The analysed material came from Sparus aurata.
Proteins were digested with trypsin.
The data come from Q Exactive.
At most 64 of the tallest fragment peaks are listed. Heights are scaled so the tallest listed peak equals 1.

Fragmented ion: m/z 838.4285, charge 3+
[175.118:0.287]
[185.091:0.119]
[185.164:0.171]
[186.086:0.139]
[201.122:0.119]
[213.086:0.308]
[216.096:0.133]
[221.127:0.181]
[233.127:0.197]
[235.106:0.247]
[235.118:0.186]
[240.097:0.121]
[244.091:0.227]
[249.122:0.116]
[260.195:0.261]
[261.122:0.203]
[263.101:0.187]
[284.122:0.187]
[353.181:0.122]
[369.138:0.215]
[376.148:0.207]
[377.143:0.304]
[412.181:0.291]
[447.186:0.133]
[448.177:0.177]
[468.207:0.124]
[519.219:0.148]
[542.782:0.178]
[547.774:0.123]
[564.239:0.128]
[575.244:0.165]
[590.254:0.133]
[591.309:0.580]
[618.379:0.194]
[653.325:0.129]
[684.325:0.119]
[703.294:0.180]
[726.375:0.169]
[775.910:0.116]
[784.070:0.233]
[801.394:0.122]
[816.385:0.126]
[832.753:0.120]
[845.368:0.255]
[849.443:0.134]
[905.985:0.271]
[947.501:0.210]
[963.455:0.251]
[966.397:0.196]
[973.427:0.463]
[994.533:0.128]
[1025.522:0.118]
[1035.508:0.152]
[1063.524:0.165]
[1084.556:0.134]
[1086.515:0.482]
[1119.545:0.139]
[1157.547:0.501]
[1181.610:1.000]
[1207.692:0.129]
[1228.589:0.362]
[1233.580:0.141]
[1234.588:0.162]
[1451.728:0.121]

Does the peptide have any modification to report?
No modifications to list.

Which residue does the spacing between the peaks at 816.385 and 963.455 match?
The separation is 147.070, consistent with phenylalanine (F) at residue mass 147.068.

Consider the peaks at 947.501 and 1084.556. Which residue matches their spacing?
Spacing 137.055 -> histidine (H), residue mass 137.059.

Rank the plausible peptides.
YPDAQQLFVGNVPHDVDKTELK
Match probability: 98%

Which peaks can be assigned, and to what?
233.13: a2; 260.20: y2; 261.12: b2; 284.12: int. PDA; 376.15: b3; 412.18: int. PDAQ; 447.19: b4; 542.78: y9²⁺; 564.24: int. PHDVD; 575.24: b5; 591.31: y10²⁺; 618.38: y5; 653.33: int. PDAQQL; 726.38: y13²⁺; 775.91: y14²⁺; 784.07: y21³⁺; 816.39: b7; 832.75: precursor-NH3³⁺; 849.44: y15²⁺; 905.99: y16²⁺; 947.50: y8; 963.46: b8; 1025.52: y18-NH3²⁺; 1084.56: y9; 1119.55: b10; 1181.61: y10; 1233.58: b11; 1234.59: b11 iso1